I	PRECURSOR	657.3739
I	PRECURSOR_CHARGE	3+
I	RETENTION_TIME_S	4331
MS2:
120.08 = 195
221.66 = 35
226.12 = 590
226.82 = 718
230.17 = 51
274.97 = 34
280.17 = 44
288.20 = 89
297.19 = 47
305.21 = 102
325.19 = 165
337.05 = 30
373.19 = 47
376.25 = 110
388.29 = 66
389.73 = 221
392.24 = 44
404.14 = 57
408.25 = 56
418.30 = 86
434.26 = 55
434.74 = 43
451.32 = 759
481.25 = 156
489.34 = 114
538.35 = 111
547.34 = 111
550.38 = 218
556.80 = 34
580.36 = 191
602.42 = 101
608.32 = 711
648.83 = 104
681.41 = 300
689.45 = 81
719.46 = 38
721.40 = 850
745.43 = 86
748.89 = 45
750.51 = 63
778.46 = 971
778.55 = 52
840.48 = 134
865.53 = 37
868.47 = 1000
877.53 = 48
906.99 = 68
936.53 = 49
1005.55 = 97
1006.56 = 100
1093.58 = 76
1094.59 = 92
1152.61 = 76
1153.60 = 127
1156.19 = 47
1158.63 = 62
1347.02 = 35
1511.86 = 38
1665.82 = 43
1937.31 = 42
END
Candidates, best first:
1. [+304.2071]-STDIFPQVPTEK[+304.2071] 0.99
Error: -0.9 ppm
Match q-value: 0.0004
Protein: HTH cro/C1-type domain-containing protein (Bd1219, Q6MNM7)
Residues: 184-195
Neutral mass: 1969.100 Da
Order taken from the database: T2-D3, P6-Q7
Fragment annotation:
b5: 868.47
y4: 778.46
b4: 721.40
y1: 451.32
b3: 608.32
internal PQ: 226.12
y3: 681.41
y4²⁺: 389.73
Imm-F: 120.08
y2: 580.36
internal PQV: 325.19
a5: 840.48
cleaved tag: 305.21
b7 M+1: 1094.59
b7: 1093.58
y5: 877.53
internal FPQ: 373.19
b1: 392.24

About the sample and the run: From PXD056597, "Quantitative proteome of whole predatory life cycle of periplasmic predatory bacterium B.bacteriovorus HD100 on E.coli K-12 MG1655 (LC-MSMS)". The analysed material came from Bdellovibrio bacteriovorus HD100. Experimental condition: strain: HD100 and K-12 MG1655; material: cell pellet; genotype: wild type; medium: Ca/HEPES buffer. Enzymatic digestion was performed using trypsin. Spectrometer: Orbitrap Fusion Lumos.